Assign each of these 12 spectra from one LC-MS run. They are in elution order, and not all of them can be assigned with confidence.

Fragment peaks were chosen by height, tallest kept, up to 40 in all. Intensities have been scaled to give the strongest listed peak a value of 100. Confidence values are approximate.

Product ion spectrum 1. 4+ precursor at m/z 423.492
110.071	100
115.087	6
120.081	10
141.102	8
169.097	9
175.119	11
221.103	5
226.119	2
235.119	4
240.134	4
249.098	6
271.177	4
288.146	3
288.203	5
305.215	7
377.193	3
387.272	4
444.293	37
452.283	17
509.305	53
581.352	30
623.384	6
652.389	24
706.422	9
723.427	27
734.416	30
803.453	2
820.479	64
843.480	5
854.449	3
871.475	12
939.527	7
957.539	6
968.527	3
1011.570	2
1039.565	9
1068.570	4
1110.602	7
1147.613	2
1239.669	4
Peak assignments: 175.119: y1 +R; 288.203: y2 +L; 387.272: y3 +V; 444.293: y4 +G; 581.352: y5 +H; 652.389: y6 +A; 723.427: y7 +A; 820.479: y8 +P; 957.539: y9 +H; 1239.669: y12 +GPQ; 452.283: b1 +[+304.2071]-F; 509.305: b2 +G; 734.416: b4 +PQ; 871.475: b5 +H; 968.527: b6 +P; 1039.565: b7 +A; 1110.602: b8 +A; 271.177: y2-NH3; 803.453: y8-NH3; 1068.570: y10-NH3; 854.449: b5-NH3; 706.422: a4; 843.480: a5; 1011.570: a7; 141.102: PA-CO internal; 169.097: PA internal; 226.119: PQ internal; 235.119: HP internal; 240.134: PAA internal; 377.193: HPAA internal; 110.071: immonium H; 120.081: immonium F; 305.215: cleaved tag
Ranking:
  [+304.2071]-FGPQHPAAHGVLR (almost certain, 99%)
PTMs: a TMTpro tag on the N-terminus | Calculated monoisotopic mass: 1689.9388 Da | Intensity explained: 94% | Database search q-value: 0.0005 | Order taken from the database: P3-Q4

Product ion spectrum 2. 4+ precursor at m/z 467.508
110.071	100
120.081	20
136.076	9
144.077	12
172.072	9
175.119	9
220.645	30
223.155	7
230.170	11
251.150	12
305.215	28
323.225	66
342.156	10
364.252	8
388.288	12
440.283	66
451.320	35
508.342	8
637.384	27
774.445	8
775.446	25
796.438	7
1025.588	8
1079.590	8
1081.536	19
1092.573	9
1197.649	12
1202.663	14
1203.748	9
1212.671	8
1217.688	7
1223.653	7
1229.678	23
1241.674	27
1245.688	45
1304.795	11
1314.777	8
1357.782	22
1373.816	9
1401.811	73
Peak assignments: 451.320: y1 +K[+304.2071]; 637.384: y3 +GE; 774.445: y4 +H; 342.156: GFH internal; 110.071: immonium H; 120.081: immonium F; 136.076: immonium Y; 305.215: cleaved tag
Ranking:
  [+304.2071]-NGYGFHLHGEK[+304.2071] (about even, 50%)

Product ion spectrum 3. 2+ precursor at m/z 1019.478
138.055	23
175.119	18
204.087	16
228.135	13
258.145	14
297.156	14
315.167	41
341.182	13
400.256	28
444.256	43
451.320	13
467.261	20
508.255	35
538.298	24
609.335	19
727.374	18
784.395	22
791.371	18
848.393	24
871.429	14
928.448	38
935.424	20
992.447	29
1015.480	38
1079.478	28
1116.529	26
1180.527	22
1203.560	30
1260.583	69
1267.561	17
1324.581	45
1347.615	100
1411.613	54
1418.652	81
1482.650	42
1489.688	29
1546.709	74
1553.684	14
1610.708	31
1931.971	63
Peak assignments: 175.119: y1 +R; 508.255: y4 +SVM[+15.9949]; 791.371: y7 +PAD; 848.393: y8 +G; 935.424: y9 +S; 992.447: y10 +G; 1079.478: y11 +S; 1180.527: y12 +T; 1267.561: y13 +S; 1324.581: y14 +G; 1411.613: y15 +S; 1482.650: y16 +A; 1553.684: y17 +A; 1610.708: y18 +G; 258.145: b3 +SGL; 315.167: b4 +G; 444.256: y4-CH4SO; 727.374: y7-CH4SO; 784.395: y8-CH4SO; 871.429: y9-CH4SO; 928.448: y10-CH4SO; 1015.480: y11-CH4SO; 1116.529: y12-CH4SO; 1203.560: y13-CH4SO; 1260.583: y14-CH4SO; 1347.615: y15-CH4SO; 1418.652: y16-CH4SO; 1489.688: y17-CH4SO; 1546.709: y18-CH4SO; 297.156: b4-H2O; 467.261: b6-H2O; 538.298: b7-H2O; 609.335: b8-H2O; 228.135: GLG internal
Ranking:
  SGLGLGAASGSTSGSGPADSVM[+15.9949]R (almost certain, 99%)
PTMs: oxidation on M22 | Calculated monoisotopic mass: 2036.9433 Da | Intensity explained: 88% | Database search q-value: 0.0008 | Protein: Microtubule-associated protein 6 (Map6, Q63560) | Position in protein: 98-120 | Order taken from the database: S1-L3, P17-D19, S20-M22

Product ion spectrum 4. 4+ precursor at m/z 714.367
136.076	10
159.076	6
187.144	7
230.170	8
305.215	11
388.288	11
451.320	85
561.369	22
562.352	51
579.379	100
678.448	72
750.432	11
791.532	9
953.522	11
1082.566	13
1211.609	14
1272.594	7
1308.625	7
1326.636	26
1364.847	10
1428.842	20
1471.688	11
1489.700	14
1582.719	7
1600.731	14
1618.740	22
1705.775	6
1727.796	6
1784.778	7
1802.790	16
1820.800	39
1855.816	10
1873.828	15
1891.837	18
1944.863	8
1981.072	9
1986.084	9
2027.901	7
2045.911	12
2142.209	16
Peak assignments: 451.320: y1 +K[+304.2071]; 579.379: y2 +Q; 678.448: y3 +V; 791.532: y4 +I; 159.076: b2 +TG; 953.522: b7; 1082.566: b8 +E; 1211.609: b9 +E; 1326.636: b10 +D; 1489.700: b11 +Y; 1618.740: b12 +E; 1705.775: b13 +S; 1820.800: b14 +D; 1891.837: b15 +A; 561.369: y2-H2O; 562.352: y2-NH3; 1308.625: b10-H2O; 1471.688: b11-H2O; 1600.731: b12-H2O; 1802.790: b14-H2O; 1873.828: b15-H2O; 1944.863: b16-H2O; 2045.911: b17-H2O; 136.076: immonium Y; 305.215: cleaved tag
Ranking:
  TGSTSSK[+304.2071]EEDYESDAATIVQK[+304.2071] (almost certain, 99%)
PTMs: a TMTpro tag on K7 and a TMTpro tag on K21 | Calculated monoisotopic mass: 2853.4377 Da | Intensity explained: 81% | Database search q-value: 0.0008 | Order taken from the database: T1-G2, S3-K7, A16-T17

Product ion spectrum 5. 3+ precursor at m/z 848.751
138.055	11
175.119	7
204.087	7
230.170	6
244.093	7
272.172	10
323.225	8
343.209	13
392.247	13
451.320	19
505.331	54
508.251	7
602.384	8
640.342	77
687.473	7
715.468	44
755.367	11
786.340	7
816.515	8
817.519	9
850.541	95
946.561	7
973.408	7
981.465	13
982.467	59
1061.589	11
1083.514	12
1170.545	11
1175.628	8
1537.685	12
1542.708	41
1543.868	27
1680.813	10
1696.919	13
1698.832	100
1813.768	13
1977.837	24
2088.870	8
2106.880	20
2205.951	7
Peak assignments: 175.119: y1 +R; 272.172: y2 +P; 343.209: y3 +A; 640.342: y6 +PAE; 755.367: y7 +D; 981.465: y9 +PE; 392.247: b1 +[+304.2071]-S; 505.331: b2 +I; 602.384: b3 +P; 715.468: b4 +I; 816.515: b5 +T; 687.473: a4
Ranking:
  [+304.2071]-SIPITEDGGGGSSTPEDPAEAPR (almost certain, 99%)
PTMs: a TMTpro tag on the N-terminus | Calculated monoisotopic mass: 2543.2312 Da | Intensity explained: 32% | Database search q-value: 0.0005 | Protein: Brevican core protein (Bcan, P55068) | Position in protein: 402-424 | Order taken from the database: E6-T14, P15-E16, P18-E20

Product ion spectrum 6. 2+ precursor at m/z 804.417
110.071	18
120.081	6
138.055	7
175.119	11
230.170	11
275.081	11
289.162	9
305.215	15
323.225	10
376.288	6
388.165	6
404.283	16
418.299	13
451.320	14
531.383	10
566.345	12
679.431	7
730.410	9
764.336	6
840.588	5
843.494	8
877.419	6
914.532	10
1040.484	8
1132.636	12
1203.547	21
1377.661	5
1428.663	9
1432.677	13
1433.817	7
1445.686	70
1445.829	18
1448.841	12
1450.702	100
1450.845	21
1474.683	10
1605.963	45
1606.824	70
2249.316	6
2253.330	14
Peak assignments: 175.119: y1 +R; 289.162: y2 +N; 764.336: y7; 877.419: y8 +L; 1040.484: y9 +Y; 1203.547: y10 +Y; 404.283: b1 +[+304.2071]-V; 730.410: b3 +YY; 843.494: b4 +L; 914.532: b5 +A; 376.288: a1; 1606.824: p; 305.215: cleaved tag
Ranking:
  [+304.2071]-VYYLAMSGENR with an M+1 precursor (almost certain, 99%)
PTMs: a TMTpro tag on the N-terminus | Calculated monoisotopic mass: 1605.8146 Da | Intensity explained: 29% | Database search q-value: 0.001 | Protein: dipeptidyl-peptidase IV (Dpp8, A6J5D8) | Position in protein: 93-103 | Order taken from the database: M6-E9

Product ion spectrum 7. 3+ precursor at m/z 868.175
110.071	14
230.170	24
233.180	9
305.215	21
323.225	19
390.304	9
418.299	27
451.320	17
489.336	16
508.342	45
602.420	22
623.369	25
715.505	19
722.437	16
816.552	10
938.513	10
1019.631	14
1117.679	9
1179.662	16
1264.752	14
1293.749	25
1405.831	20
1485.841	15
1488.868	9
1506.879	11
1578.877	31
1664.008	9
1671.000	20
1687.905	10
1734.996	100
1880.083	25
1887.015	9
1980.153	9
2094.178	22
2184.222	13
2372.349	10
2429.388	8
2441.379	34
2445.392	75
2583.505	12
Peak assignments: 451.320: y1 +K[+304.2071]; 508.342: y2 +G; 623.369: y3 +N[+0.9840]; 722.437: y4 +V; 938.513: y6 +TD; 1485.841: y8 +K[+304.2071]D; 1687.905: y10 +SD; 418.299: b1 +[+304.2071]-I; 489.336: b2 +A; 602.420: b3 +L; 715.505: b4 +I; 816.552: b5 +T; 1117.679: b8 +VSD; 1980.153: b13; 390.304: a1; 305.215: cleaved tag
Ranking:
  [+304.2071]-IALITVSDK[+304.2071]DTDVN[+0.9840]GK[+304.2071] (almost certain, 99%)
PTMs: a TMTpro tag on the N-terminus, a TMTpro tag on K9, deamidation on N14 and a TMTpro tag on K16 | Calculated monoisotopic mass: 2601.5047 Da | Intensity explained: 34% | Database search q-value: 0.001 | Protein: Protocadherin 9 (Pcdh9, A0A8I5ZK96) | Position in protein: 383-398 | Order taken from the database: S7-D8, K9-D10, T11-D12

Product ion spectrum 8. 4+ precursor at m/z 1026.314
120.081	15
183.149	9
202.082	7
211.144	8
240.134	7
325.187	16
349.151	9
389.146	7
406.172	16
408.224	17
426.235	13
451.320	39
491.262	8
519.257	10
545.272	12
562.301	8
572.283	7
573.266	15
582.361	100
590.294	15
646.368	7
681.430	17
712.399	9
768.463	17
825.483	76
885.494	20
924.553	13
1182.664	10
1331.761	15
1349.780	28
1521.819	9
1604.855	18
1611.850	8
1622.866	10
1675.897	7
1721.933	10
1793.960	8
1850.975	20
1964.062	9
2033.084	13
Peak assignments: 451.320: y1 +K[+304.2071]; 582.361: y2 +M; 681.430: y3 +V; 768.463: y4 +S; 825.483: y5 +G; 924.553: y6 +V; 1349.780: y10; 202.082: b2 +NS; 349.151: b3 +F; 406.172: b4 +G; 519.257: b5 +L; 590.294: b6 +A; 1331.761: y10-H2O; 389.146: b4-NH3; 572.283: b6-H2O; 573.266: b6-NH3; 491.262: a5; 562.301: a6; 183.149: PL-CO internal; 211.144: PL internal; 240.134: APA internal; 325.187: PLN internal; 426.235: PLNT internal; 646.368: PLQVHA internal; 120.081: immonium F
Ranking:
  NSFGLAPAAPLQVHAPLSPNQTVEISLPLNTVGSVMK[+304.2071] (highly likely, 90%)
PTMs: a TMTpro tag on K37 | Calculated monoisotopic mass: 4101.2257 Da | Intensity explained: 73% | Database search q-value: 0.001 | Protein: AP-1 complex subunit beta-1 (Ap1b1, P52303) | Position in protein: 772-808 | Order taken from the database: N1-S2, P7-L27, P28-T31

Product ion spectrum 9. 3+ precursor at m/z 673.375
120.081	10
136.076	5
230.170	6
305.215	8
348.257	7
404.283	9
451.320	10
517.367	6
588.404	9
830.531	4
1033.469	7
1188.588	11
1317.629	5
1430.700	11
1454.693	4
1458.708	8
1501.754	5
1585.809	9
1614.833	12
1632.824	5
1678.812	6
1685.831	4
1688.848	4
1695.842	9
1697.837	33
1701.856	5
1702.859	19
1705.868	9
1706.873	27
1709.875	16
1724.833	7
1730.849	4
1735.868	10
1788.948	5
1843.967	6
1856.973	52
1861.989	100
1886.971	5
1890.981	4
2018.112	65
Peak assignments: 451.320: y1 +K[+304.2071]; 1188.588: y6; 1317.629: y7 +E; 1501.754: y9 +AI; 1614.833: y10 +L; 404.283: b1 +[+304.2071]-V; 517.367: b2 +L; 588.404: b3 +A; 830.531: b5 +IE; 2018.112: p; 120.081: immonium F; 136.076: immonium Y; 305.215: cleaved tag
Ranking:
  [+304.2071]-VLAIEYFFEEK[+304.2071], carrying a sodium ion in place of a proton (+21.982 Da) at an undetermined site (highly likely, 90%)
Protein: Copine-6 (Cpne6, A6KH05) | Position in protein: 74-84

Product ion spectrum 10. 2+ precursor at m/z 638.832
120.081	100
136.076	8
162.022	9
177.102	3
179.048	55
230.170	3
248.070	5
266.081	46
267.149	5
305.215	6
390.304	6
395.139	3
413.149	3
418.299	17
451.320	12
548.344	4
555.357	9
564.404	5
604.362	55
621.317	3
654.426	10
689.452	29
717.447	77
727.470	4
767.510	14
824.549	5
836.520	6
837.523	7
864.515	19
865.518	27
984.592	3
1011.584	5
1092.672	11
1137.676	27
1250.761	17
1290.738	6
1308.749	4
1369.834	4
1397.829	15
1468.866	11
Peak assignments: 179.048: y1 +C[+57.0215]; 266.081: y2 +S; 413.149: y3 +F; 418.299: b1 +[+304.2071]-L; 604.362: b3 +EG; 717.447: b4 +I; 864.515: b5 +F; 1011.584: b6 +F; 248.070: y2-H2O; 395.139: y3-H2O; 390.304: a1; 689.452: a4; 836.520: a5; 120.081: immonium F; 305.215: cleaved tag
Ranking:
  [+304.2071]-LEGIFFSC[+57.0215] (almost certain, 99%)
PTMs: a TMTpro tag on the N-terminus and carbamidomethylation on C8 | Calculated monoisotopic mass: 1275.6494 Da | Intensity explained: 66% | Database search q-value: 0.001 | Order taken from the database: E2-G3

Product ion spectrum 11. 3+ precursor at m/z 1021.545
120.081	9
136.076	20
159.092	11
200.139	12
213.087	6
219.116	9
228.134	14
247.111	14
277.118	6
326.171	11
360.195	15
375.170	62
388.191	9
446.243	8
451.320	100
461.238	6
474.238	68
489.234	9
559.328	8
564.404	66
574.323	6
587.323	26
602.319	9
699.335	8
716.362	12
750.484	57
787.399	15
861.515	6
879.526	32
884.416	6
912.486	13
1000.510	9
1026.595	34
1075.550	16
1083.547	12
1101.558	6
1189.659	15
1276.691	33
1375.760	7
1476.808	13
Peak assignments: 451.320: y1 +K[+304.2071]; 564.404: y2 +L; 750.484: y3 +W; 879.526: y4 +E; 1026.595: y5 +F; 1189.659: y6 +Y; 1276.691: y7 +S; 1375.760: y8 +V; 1476.808: y9 +T; 228.134: b2 +NI; 375.170: b3 +M[+15.9949]; 474.238: b4 +V; 587.323: b5 +I; 912.486: b8 +PDL; 1075.550: b9 +Y; 861.515: y4-H2O; 200.139: a2; 446.243: a4; 559.328: a5; 213.087: PD internal; 219.116: M[+15.9949]V-CO internal; 247.111: M[+15.9949]V internal; 277.118: FE internal; 326.171: IPD internal; 360.195: IM[+15.9949]V internal; 489.234: PDLY internal; 602.319: PDLYL internal; 716.362: PDLYLN internal; 120.081: immonium F; 136.076: immonium Y; 159.092: immonium W
Ranking:
  NIM[+15.9949]VIPDLYLNAGGVTVSYFEWLK[+304.2071] (almost certain, 99%)
PTMs: oxidation on M3 and a TMTpro tag on K24 | Calculated monoisotopic mass: 3061.6159 Da | Intensity explained: 90% | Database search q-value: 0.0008 | Protein: Glutamate dehydrogenase 1, mitochondrial (Glud1, P10860) | Position in protein: 421-444 | Order taken from the database: N1-I2, P6-L8, L10-V15

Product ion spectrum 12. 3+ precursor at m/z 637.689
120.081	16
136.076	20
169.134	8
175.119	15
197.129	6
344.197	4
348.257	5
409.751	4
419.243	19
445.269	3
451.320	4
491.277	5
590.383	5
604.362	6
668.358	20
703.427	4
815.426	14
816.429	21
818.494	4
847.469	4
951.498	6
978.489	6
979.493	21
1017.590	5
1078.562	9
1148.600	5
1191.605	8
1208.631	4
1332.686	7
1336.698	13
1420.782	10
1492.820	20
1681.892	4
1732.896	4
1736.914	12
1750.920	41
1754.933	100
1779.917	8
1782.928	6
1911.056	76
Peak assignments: 175.119: y1 +R; 419.243: y3 +ML; 847.469: y7; 1208.631: y10 +PLE[+21.9819]; 1420.782: y12 +LV; 491.277: b2 +[+304.2071]-GE; 604.362: b3 +L; 703.427: b4 +V; 1492.820: b11; 1191.605: y10-NH3; 1911.056: p
Ranking:
  [+304.2071]-GELVPLETVLDMLR + a sodium ion in place of a proton (+21.982 Da) (site open) (about even, 40%)

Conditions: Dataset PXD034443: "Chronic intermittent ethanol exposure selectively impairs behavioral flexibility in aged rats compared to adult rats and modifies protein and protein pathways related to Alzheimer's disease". The sample was prepared from Rattus norvegicus. Sample details: material: hippocampus; time: young adult (8 weeks old at start); tmt mix: ethanol gavage and water gavage rats; fraction: 10. Proteins were cut into peptides with trypsin. Instrument: Q Exactive HF.